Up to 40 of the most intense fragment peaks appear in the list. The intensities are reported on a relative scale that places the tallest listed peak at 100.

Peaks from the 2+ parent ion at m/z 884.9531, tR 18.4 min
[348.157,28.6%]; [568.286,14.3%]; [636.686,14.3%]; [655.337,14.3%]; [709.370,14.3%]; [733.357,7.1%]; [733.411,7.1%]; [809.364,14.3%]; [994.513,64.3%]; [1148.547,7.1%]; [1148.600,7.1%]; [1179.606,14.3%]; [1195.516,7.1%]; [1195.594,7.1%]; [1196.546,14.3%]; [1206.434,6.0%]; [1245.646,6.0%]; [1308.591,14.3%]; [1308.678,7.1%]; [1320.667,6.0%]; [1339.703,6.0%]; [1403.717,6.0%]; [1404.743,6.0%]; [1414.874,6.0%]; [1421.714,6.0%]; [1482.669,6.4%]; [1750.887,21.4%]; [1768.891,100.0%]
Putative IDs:
  EAFIISNPSLEHQQR	strong
Modified residues: none
Formula: C77H121N23O25
Calculated monoisotopic mass: 1767.8904 Da
Explained intensity: 28%
Bonds covered: 4 of 14
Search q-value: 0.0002
Observed mass: 1767.892 Da
Order not shown by the fragments: E1-F3, S6-N7, P8-R15
Explained peaks:
  994.513 y8
  348.157 b3
  1195.594 y10
  1308.678 y11
  1320.667 b12-H2O
  1404.743 y12-NH3

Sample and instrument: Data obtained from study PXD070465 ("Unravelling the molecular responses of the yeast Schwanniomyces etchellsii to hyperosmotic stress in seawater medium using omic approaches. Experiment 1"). Digestion was done with trypsin. Instrument used: TripleTOF 6600+.